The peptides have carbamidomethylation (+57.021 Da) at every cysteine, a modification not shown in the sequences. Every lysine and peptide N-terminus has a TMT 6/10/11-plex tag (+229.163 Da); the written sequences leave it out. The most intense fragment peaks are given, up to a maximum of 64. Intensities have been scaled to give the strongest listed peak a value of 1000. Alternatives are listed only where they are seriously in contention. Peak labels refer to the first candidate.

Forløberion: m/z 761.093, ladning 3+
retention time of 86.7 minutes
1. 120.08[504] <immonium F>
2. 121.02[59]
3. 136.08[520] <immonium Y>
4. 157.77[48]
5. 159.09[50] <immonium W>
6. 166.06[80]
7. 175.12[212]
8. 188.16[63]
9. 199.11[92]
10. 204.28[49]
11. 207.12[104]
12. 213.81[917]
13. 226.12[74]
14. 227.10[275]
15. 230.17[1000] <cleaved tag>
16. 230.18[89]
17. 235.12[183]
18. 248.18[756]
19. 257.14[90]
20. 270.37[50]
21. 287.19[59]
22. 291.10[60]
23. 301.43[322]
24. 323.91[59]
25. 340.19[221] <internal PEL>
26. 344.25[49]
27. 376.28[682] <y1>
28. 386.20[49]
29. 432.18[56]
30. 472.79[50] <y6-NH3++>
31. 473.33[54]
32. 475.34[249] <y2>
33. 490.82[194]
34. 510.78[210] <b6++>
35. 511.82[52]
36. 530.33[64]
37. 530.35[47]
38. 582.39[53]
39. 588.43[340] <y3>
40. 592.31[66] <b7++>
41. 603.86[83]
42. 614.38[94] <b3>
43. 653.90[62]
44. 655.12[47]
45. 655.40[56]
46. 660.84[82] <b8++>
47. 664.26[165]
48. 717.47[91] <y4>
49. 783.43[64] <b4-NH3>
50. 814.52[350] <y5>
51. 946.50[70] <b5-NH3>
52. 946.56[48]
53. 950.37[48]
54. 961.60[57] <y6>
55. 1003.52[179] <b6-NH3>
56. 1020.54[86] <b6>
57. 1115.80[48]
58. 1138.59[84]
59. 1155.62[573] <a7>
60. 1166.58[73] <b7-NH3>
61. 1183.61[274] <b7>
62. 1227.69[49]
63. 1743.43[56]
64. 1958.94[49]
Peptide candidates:
- VREWYGYHFPELVK - high
Modified residues: only the fixed ones; Molecular formula: C105[13C]8H163N23[15N]2O25; Calculated monoisotopic mass: 2280.2461 Da; Intensity explained: 54%; Cleavages seen: 9 of 13; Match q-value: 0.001; From protein: Nucleolar protein 56 (Nop56, Q9D6Z1); Location: 189-202; Species: Mus musculus; Measured neutral mass: 2280.257 Da; Order not shown by the fragments: V1-E3, W4-G6

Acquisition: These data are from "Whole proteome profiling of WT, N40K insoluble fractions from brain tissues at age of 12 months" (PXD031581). The sample analysed here came from Mus musculus. Sample details: run type: fraction series; material: hippocampus; time: 12 months of age; extract: RIPA-insoluble fraction (8 M urea, 2% SDS); tmt mix: wild type and N40K transgenic; fraction: 28. Protein cleavage by trypsin. The spectra come from Q Exactive HF, and fragmentation was by HCD.